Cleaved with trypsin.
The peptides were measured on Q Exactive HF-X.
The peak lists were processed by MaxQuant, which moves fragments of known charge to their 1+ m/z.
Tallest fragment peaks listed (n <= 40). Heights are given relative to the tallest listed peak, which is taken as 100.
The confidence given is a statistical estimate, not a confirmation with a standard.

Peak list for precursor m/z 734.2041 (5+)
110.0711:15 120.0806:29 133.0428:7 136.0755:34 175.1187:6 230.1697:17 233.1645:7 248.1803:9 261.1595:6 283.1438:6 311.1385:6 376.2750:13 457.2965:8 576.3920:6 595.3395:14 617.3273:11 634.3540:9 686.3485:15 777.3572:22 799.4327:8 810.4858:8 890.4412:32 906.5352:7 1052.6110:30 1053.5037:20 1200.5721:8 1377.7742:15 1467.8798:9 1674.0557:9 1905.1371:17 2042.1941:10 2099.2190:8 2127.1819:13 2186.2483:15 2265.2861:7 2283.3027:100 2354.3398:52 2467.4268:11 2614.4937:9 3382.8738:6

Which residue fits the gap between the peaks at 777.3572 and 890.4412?
The difference is 113.0840, which corresponds to leucine or isoleucine (L/I), residue mass 113.0841.

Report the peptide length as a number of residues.
Residues: 25.

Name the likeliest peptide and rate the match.
[TMT6plex]-VQC[Carbamidomethyl]C[Carbamidomethyl]LYFIAPSGHGLK[TMT6plex]PLDIEFMK[TMT6plex]R
Confidence: 99%

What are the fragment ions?
175.1187 is y1; 810.4858 is y4; 1052.6110 is y6; 1377.7742 is y9; 1905.1371 is y12; 2042.1941 is y13; 2099.2190 is y14; 2186.2483 is y15; 2283.3027 is y16; 2354.3398 is y17; 2467.4268 is y18; 2614.4937 is y19; 457.2965 is b2; 617.3273 is b3; 777.3572 is b4; 890.4412 is b5; 1053.5037 is b6; 1200.5721 is b7; 2265.2861 is y16-18; 233.1645 is internal FI-28; 261.1595 is internal FI; 283.1438 is internal YF-28; 311.1385 is internal YF; 110.0711 is immonium H; 120.0806 is immonium F; 133.0428 is immonium C(cam); 136.0755 is immonium Y; 230.1697 is intact tag

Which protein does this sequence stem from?
Septin-7 (SEPTIN7, Q16181), residues 158 to 182.

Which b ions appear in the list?
b2, b3, b4, b5, b6 and b7.

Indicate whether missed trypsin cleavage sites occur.
1 found, after K24.

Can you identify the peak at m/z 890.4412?
m/z 890.4412 corresponds to b5, i.e. the first 5 residues (VQCCL), charge 1+.